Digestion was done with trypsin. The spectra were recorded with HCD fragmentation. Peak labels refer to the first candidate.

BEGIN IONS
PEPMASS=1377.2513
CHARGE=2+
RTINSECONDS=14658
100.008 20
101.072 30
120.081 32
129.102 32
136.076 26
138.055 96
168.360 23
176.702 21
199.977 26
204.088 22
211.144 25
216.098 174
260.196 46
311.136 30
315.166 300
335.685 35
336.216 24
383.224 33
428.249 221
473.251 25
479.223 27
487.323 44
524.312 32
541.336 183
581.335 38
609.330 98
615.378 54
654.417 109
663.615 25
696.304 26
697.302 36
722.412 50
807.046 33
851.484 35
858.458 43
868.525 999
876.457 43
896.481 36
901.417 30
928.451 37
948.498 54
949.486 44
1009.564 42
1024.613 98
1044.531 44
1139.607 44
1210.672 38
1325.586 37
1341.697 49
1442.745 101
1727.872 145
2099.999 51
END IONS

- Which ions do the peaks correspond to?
  868.525,y8
315.166,b3
428.249,b4
541.336,b5
216.098,b2
1727.872,y17
654.417,b6
1442.745,y14
1024.613,y10
609.330,int(PGVQNI)
615.378,y5
1341.697,y13
260.196,y2
487.323,y4
1009.564,b10-NH3
1210.672,y12
896.481,b9-NH3
851.484,y8-NH3
129.102,y1-H2O
524.312,b5-NH3
101.072,Imm-Q

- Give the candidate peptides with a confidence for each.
  TNVILLGDSIGDLTMADGVPGVQNILK (0.90)

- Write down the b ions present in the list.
  b2, b3, b4, b5 and b6.